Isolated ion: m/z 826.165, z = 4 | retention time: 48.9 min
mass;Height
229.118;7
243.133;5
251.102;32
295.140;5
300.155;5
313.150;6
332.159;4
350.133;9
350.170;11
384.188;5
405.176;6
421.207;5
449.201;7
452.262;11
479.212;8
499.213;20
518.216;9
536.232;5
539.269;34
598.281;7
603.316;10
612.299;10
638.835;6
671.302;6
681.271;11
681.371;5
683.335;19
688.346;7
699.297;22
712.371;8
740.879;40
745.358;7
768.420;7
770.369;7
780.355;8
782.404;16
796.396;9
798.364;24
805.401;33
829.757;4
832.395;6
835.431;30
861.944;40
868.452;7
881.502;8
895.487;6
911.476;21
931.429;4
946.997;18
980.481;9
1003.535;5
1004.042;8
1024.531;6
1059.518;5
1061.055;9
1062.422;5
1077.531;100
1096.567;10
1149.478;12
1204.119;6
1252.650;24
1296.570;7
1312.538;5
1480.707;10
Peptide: SYVEGYVPSQADLAVLEGFAKPPSDQTPHAK (high)
PTMs: none
Molecular formula: C149H225N37O48
Cleavages seen: 23 of 30
Protein: Elongation factor 1-beta (NEZAVI_LOCUS13767, A0A9P0HPP7)
Position in protein: 23-53
Species: Nezara viridula
Order taken from the database: S1-Y2, S9-Q10, P23-S24, Q26-T27, P28-K31
Fragment annotation:
y4: 452.262
y6: 681.371
y7: 796.396
y9: 980.481
y10: 1077.531
y10(2+): 539.269
y11(2+): 603.316
y12(2+): 638.835
y13(2+): 712.371
y14(2+): 740.879
y15(2+): 805.401
y16(2+): 861.944
y17(2+): 911.476
y18(2+): 946.997
y19(2+): 1003.535
y20(2+): 1061.055
y21(2+): 1096.567
y23(2+): 1204.119
y24(2+): 1252.650
y24(3+): 835.431
y25(3+): 868.452
b2: 251.102
b3: 350.170
b4: 479.212
b5: 536.232
b6: 699.297
b7: 798.364
b12: 1296.570
b14: 1480.707
y10-H2O: 1059.518
b3-H2O: 332.159
b7-H2O: 780.355
a6: 671.302
a7: 770.369
int VE: 229.118
int LE: 243.133
int PSQ-H2O: 295.140
int ADL: 300.155
int PSQ: 313.150
int EGY: 350.133
int PSQA: 384.188
int EGFA: 405.176
int YVEG: 449.201
int PSQAD: 499.213
int PSQADL: 612.299
y19(2+) iso1: 1004.042

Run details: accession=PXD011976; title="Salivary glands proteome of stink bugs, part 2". Sample source (organism): Nezara viridula. The digestion used trypsin. The instrument in this experiment was Q Exactive Plus.